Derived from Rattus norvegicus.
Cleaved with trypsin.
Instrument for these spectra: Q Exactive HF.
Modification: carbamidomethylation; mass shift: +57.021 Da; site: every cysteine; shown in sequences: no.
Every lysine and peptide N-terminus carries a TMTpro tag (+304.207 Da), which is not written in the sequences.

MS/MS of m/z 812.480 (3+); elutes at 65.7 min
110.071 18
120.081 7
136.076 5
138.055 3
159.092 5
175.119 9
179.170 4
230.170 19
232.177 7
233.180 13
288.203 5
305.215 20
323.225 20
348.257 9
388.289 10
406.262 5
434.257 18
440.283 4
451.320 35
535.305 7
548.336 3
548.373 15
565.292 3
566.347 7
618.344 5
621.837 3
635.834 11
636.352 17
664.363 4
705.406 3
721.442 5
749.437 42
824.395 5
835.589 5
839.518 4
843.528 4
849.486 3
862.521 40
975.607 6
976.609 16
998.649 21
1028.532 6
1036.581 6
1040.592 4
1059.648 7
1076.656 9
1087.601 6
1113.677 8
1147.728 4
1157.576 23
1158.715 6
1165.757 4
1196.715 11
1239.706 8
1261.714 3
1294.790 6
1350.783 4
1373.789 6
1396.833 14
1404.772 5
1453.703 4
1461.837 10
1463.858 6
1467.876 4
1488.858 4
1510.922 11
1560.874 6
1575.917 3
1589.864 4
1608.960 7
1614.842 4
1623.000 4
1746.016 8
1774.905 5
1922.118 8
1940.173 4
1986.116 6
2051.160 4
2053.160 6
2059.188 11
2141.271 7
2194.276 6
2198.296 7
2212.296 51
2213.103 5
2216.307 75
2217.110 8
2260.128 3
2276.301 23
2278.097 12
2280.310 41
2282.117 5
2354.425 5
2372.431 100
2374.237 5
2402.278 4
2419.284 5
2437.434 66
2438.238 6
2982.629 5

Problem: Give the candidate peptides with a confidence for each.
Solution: ETTIIITVM(ox)DKDK [very high, 99%]

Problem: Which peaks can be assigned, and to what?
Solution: cleaved tag = 305.215, a1+ = 406.262, b1+ = 434.257, y1+ = 451.320, b2+ = 535.305, y2-H2O+ = 548.336, y2+ = 566.347, b3-H2O+ = 618.344, b3+ = 636.352, a4+ = 721.442, b4+ = 749.437, b5+ = 862.521, b6+ = 975.607, y3+ = 998.649, b7+ = 1076.656, y4+ = 1113.677, y5-CH4SO+ = 1196.715, b10-CH4SO+ = 1373.789, y7-CH4SO+ = 1396.833, y9-CH4SO+ = 1623.000

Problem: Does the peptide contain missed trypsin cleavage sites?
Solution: 1 found, after K11.

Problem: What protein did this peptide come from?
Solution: Synaptotagmin-7 (Syt7, Q62747), residues 348 to 360.

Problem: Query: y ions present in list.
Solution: y1, y2, y3 and y4.